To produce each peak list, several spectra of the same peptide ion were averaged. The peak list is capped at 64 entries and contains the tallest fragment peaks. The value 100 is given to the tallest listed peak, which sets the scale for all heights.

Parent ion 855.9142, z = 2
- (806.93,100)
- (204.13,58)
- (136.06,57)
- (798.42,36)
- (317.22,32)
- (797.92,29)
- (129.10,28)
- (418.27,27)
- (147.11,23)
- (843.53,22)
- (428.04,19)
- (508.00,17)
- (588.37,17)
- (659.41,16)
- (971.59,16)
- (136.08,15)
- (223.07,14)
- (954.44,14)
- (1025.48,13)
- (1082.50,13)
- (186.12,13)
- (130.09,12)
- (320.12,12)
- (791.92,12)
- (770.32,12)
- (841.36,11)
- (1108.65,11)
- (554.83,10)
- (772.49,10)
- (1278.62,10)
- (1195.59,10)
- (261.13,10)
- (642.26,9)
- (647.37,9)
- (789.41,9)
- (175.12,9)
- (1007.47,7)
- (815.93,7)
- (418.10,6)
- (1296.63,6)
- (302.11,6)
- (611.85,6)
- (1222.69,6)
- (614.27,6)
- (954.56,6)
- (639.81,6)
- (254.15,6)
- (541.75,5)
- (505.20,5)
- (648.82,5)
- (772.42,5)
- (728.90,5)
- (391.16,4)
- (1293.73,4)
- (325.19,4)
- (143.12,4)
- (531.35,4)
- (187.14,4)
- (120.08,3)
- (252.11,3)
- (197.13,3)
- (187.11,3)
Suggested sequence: S[Phospho]SYANHQALAGLTLGK
Probability correct: 0.50
Other candidates: SS[Phospho]YANHQALAGLTLGK [0.45]
Same sequence; the site is what is uncertain.
Protein's organism: Escherichia coli
Identified fragments (top candidate): 147.11 is y1; 204.13 is y2; 317.22 is y3; 418.27 is y4; 531.35 is y5; 588.37 is y6; 659.41 is y7; 772.49 is y8; 843.53 is y9; 971.59 is y10; 1108.65 is y11; 554.83 is y11^2; 1222.69 is y12; 611.85 is y12^2; 1293.73 is y13; 647.37 is y13^2; 728.90 is y14^2; 772.42 is y15^2; 418.10 is b3; 129.10 is y1-H2O; 130.09 is y1-NH3; 186.12 is y2-H2O; 187.11 is y2-NH3; 954.56 is y10-NH3; 320.12 is b3-H3PO4; 391.16 is b4-H3PO4; 505.20 is b5-H3PO4; 642.26 is b6-H3PO4; 770.32 is b7-H3PO4; 841.36 is b8-H3PO4; 954.44 is b9-H3PO4; 1025.48 is b10-H3PO4; 1082.50 is b11-H3PO4; 541.75 is b11-H3PO4^2; 1195.59 is b12-H3PO4; 1296.63 is b13-H3PO4; 648.82 is b13-H3PO4^2; 806.93 is parent-H3PO4^2; 252.11 is NH internal; 136.08 is imm. Y

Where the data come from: In terms of species, the sample is from Escherichia coli. Fragmentation: HCD.